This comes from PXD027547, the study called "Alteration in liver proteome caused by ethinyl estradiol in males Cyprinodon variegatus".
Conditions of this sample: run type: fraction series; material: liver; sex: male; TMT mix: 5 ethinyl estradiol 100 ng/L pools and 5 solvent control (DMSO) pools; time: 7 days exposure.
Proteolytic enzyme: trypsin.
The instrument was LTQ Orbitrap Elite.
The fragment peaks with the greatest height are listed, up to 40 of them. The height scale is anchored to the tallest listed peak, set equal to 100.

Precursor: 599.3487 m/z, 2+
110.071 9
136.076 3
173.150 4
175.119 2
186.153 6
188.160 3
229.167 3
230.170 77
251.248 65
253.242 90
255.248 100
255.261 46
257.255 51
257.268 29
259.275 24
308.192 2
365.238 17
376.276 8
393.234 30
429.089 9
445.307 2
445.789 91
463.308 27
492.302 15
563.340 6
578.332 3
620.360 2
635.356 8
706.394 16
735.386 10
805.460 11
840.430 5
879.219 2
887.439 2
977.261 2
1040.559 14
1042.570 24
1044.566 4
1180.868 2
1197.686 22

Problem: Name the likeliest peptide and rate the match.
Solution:
#1 [TMT6plex]-YVAGDSK[TMT6plex]	confident, 99%

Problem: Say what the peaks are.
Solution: 136.076 [imm(Y)], 230.170 [cleaved tag], 365.238 [a1], 376.276 [y1], 393.234 [b1], 463.308 [y2], 492.302 [b2], 563.340 [b3], 578.332 [y3], 620.360 [b4], 635.356 [y4], 706.394 [y5], 735.386 [b5], 805.460 [y6], 1197.686 [parent]

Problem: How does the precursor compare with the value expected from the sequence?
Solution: The expected m/z is 599.3476, making the error +1.8 ppm.

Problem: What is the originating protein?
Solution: Elongation factor 1-alpha (A0A3Q2DBM8), residues 324 to 330; the same sequence is also encoded elsewhere (other genes: 1).

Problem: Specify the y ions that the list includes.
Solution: y1, y2, y3, y4, y5 and y6.